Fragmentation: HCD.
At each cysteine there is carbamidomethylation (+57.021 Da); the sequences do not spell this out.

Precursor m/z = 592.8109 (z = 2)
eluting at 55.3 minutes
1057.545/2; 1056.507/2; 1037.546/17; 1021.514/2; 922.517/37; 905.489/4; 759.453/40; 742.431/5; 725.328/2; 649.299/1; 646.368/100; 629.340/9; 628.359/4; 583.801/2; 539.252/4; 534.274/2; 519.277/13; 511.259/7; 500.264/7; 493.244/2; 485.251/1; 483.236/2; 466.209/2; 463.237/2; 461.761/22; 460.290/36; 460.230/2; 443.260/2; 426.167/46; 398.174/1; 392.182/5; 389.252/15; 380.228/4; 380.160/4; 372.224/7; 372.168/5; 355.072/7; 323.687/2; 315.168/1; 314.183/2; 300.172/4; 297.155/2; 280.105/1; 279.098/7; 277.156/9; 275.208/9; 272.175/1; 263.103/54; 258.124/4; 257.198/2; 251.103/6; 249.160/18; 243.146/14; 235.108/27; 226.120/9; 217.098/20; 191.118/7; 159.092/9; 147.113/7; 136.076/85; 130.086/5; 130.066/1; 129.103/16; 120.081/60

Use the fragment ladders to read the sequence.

The precursor sits at m/z 592.8109 with charge 2+, so the neutral mass is 1183.607 Da.

y ions in order from the C-terminus, measured from water plus a proton (19.018):
y1 147.113: +128.095 = K
y2 275.208: +128.095 = K
y3 389.252: +114.044 = N
y4 460.290: +71.038 = A
y5 646.368: +186.078 = W
y6 759.453: +113.085 = L/I
y7 922.517: +163.064 = Y
y8 1037.546: +115.029 = D
MH+ - last y ion: 147.07 = F

For the b series, read from the N-terminus and start from a proton (1.007):
b2 263.103: +262.096 = a gap consistent with D + F, or M + M
b3 426.167: +163.064 = Y
b4 539.252: +113.085 = L/I
b5 725.328: +186.076 = W

The peptide that matches is FDYLWANKK, with a calculated mass of 1183.603 Da. Telling L from I takes more than these masses.

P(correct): 99%
Ion assignments: imm F at 120.081, y1-H2O at 129.103, y1-NH3 at 130.086, imm Y at 136.076, y1 at 147.113, imm W at 159.092, a2 at 235.108, int(NK) at 243.146, int(YL-CO) at 249.160, int(DY-CO) at 251.103, y2-H2O at 257.198, int(WA) at 258.124, b2 at 263.103, int(LW-CO) at 272.175, y2 at 275.208, int(YL) at 277.156, int(DY) at 279.098, int(LW) at 300.172, int(ANK) at 314.183, y5++ at 323.687, int(WAN) at 372.168, y3-NH3 at 372.224, y6++ at 380.228, y3 at 389.252, int(DYL) at 392.182, a3 at 398.174, b3 at 426.167, y4-NH3 at 443.260, y4 at 460.290, y7++ at 461.761, int(YLW) at 463.237, int(LWAN) at 485.251, int(WANK) at 500.264, a4 at 511.259, y8++ at 519.277, int(YLWA) at 534.274, b4 at 539.252, precursor-H2O++ at 583.801, y5-NH3 at 629.340, y5 at 646.368, b5 at 725.328, y6-NH3 at 742.431, y6 at 759.453, y7-NH3 at 905.489, y7 at 922.517, y8 at 1037.546